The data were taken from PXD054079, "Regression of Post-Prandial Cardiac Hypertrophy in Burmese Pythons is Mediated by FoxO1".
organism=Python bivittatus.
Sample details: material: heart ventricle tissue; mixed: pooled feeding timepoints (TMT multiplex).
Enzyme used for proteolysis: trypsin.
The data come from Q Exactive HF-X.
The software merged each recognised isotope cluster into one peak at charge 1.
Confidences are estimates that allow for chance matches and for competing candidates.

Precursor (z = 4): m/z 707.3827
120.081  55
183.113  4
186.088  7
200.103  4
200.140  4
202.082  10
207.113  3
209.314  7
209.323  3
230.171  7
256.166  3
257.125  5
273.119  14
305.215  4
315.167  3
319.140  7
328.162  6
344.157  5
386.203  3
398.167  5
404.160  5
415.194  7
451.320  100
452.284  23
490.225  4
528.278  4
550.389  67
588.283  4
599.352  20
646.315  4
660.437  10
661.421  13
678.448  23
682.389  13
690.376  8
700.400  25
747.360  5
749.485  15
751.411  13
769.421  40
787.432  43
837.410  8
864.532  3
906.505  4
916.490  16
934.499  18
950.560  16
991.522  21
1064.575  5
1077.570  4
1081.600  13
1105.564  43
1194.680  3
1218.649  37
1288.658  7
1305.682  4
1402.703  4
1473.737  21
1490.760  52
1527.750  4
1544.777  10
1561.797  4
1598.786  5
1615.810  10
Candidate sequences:
1) (+304.21)-FFTSFGNLSNAAAIMSNAQVK(+304.21), 99%
Formula: C115[13C]14H202N28[15N]4O36S | Precursor mass error: -0.5 ppm | Share of listed intensity explained: 89% | Backbone bonds with an ion: 18 of 20 | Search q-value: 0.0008 | Precursor neutral mass: 2825.502 Da | Order not fixed by the main ion series: N10-A11, S16-N17
Marked peaks: 120.081 imm(F) | 186.088 int(NA) | 200.103 int(AQ) | 202.082 int(SN) | 256.166 int(AAI) | 257.125 int(NAA) | 273.119 int(SNA) | 305.215 tag ion | 315.167 int(NLS) | 319.140 int(FGN) | 328.162 int(NAAA) | 344.157 int(SNAA) | 386.203 int(LSNA) | 404.160 int(MSNA) | 451.320 y1+ | 452.284 b1+ | 550.389 y2+ | 599.352 b2+ | 660.437 y3-H2O+ | 661.421 y3-NH3+ | 678.448 y3+ | 682.389 b3-H2O+ | 700.400 b3+ | 749.485 y4+ | 769.421 b4-H2O+ | 787.432 b4+ | 906.505 a5+ | 916.490 b5-H2O+ | 934.499 b5+ | 950.560 y6+ | 991.522 b6+ | 1064.575 y7-NH3+ | 1077.570 a7+ | 1081.600 y7+ | 1105.564 b7+ | 1194.680 y8+ | 1218.649 b8+ | 1288.658 b9-NH3+ | 1305.682 b9+ | 1402.703 b10-NH3+ | 1473.737 b11-NH3+ | 1490.760 b11+ | 1544.777 b12-NH3+ | 1561.797 b12+ | 1615.810 b13-NH3+